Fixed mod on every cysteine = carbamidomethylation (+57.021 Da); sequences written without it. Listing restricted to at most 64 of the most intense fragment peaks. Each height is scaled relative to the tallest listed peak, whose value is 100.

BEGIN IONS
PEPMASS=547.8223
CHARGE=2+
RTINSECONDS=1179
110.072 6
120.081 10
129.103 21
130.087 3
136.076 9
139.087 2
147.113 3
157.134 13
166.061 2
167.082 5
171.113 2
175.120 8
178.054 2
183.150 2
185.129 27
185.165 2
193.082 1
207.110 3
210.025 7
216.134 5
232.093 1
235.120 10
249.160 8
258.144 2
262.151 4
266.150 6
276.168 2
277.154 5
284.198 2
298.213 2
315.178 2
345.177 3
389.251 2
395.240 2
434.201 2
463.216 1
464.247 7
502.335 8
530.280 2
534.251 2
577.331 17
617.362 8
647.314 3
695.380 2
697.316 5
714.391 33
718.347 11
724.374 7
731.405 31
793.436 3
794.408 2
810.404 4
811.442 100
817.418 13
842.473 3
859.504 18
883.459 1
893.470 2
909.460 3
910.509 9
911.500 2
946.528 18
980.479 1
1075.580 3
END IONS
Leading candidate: AIVPHLTSTR [99%]
Mods: none; Formula: C48H83N15O14; Monoisotopic mass: 1093.6244 Da; Cleavages seen: 7 of 9; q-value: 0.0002; Protein: Cullinassociated and neddylation-dissociated 1, putative (ACA1_141950, L8HBC4); Location: 141-150; Taxon: Acanthamoeba castellanii; Stretches of unproven order: A1-I2, T7-S8
Peak labels: 175.120 -> y1 | 276.168 -> y2 | 464.247 -> y4 | 577.331 -> y5 | 714.391 -> y6 | 811.442 -> y7 | 910.509 -> y8 | 185.129 -> b2 | 284.198 -> b3 | 793.436 -> y7-H2O | 157.134 -> a2 | 235.120 -> PH internal | 110.072 -> immonium H

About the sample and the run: The origin of the sample is Acanthamoeba castellanii str. Neff. Sample conditions: strain: Neff; material: purified mature cyst walls. The protease used was trypsin.